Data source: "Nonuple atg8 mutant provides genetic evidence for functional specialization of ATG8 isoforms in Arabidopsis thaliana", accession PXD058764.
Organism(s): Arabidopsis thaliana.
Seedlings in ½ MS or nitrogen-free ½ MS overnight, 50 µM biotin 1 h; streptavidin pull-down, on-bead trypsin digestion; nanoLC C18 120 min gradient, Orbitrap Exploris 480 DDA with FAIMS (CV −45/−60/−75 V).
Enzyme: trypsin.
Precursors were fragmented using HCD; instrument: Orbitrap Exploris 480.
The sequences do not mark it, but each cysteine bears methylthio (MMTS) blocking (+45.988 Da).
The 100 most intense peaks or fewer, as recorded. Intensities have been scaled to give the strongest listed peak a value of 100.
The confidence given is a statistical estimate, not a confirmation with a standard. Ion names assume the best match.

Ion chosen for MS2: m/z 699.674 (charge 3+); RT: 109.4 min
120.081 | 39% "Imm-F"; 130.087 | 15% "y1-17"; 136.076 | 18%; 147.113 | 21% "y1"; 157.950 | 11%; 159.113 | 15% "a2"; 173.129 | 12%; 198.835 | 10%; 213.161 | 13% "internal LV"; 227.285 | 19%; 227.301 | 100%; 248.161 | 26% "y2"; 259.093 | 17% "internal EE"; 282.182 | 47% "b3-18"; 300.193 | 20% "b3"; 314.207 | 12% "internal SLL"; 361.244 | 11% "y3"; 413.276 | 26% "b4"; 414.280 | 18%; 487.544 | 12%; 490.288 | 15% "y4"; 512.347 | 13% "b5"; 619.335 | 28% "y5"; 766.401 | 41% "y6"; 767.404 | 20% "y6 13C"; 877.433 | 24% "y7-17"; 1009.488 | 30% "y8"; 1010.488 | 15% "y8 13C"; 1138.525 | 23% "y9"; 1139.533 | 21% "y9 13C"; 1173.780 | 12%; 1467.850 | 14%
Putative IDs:
1) VSLLVGGDSMEDQFEELTK (prob. 0.99)
Monoisotopic mass: 2095.9984 Da
Share of listed intensity explained: 69%
Bonds covered: 11 of 18
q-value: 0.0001
Observed mass: 2096.000 Da